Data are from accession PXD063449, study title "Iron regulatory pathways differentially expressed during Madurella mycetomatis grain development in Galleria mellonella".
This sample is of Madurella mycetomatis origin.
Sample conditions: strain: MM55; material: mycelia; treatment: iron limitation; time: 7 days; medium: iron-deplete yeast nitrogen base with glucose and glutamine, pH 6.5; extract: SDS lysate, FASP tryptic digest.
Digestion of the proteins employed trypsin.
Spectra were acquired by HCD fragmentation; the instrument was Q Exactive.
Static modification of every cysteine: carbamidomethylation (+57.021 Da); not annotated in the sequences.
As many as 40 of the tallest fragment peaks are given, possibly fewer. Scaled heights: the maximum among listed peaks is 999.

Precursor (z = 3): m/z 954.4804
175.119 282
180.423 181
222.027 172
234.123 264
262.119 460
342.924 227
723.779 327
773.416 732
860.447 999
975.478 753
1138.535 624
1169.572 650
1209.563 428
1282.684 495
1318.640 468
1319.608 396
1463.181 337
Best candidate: LNQSQREELALIEQAYDSPGTTLER
ID confidence: fairly confident
Alternative assignments: none found
PTMs: none
Formula: C121H197N35O45
Explained intensity: 69%
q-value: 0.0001
Order taken from the database: L1-A10, I12-Q14, P19-E24
Labelled peaks: 175.119 y1; 773.416 y7; 860.447 y8; 975.478 y9; 1138.535 y10; 1169.572 b10; 1209.563 y11; 1282.684 b11; 1319.608 y12-18